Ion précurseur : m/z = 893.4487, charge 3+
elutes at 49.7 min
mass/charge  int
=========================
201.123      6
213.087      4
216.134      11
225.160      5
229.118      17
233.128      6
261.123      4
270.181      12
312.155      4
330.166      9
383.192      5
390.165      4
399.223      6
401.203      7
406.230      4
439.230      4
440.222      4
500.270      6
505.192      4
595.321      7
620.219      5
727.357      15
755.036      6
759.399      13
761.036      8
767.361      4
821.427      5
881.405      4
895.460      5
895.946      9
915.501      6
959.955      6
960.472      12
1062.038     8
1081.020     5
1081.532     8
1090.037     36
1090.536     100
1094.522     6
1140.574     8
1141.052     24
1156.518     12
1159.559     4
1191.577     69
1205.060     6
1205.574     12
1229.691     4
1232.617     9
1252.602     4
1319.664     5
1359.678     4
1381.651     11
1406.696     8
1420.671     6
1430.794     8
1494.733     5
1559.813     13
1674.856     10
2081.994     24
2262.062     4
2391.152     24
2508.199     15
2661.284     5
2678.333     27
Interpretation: AVVETPYEDDETTSLLRPQQSTAK
Confidence: 0.90
Monoisotopic mass: 2677.3083 Da
Precursor mass error: +6.0 ppm
Explained intensity: 36%
Backbone bonds with an ion: 13 of 23
Neutral mass: 2677.324 Da
Cleavage: one end was not made by the enzyme
Order not shown by the fragments: A1-V2, T12-L16, P18-Q20, S21-K24
Matched peaks: 406.230 (y4) | 759.399 (y7) | 915.501 (y8) | 1430.794 (y13) | 1559.813 (y14) | 1674.856 (y15) | 895.460 (y16(2+)) | 959.955 (y17(2+)) | 2081.994 (y18) | 1090.037 (y19(2+)) | 1205.060 (y21(2+)) | 2508.199 (y22) | 270.181 (b3) | 399.223 (b4) | 500.270 (b5) | 960.472 (b17(2+)) | 201.123 (y2-NH3) | 1081.020 (y19-H2O(2+)) | 1081.532 (y19-NH3(2+)) | 2262.062 (y20-H2O) | 2391.152 (y21-H2O) | 312.155 (int(VET-H2O)) | 330.166 (int(VET)) | 390.165 (int(PYE)) | 505.192 (int(PYED)) | 620.219 (int(PYEDD))

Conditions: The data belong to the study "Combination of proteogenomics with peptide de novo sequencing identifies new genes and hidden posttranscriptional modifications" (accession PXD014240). Taxon: Sordaria macrospora. The sample: strain: R19027 (wild type); genotype: wild type; genome: PRJNA391581; material: mycelium; time: 7 days; medium: BMM liquid medium; method: trypsin digestion, pH 8. Protease: trypsin.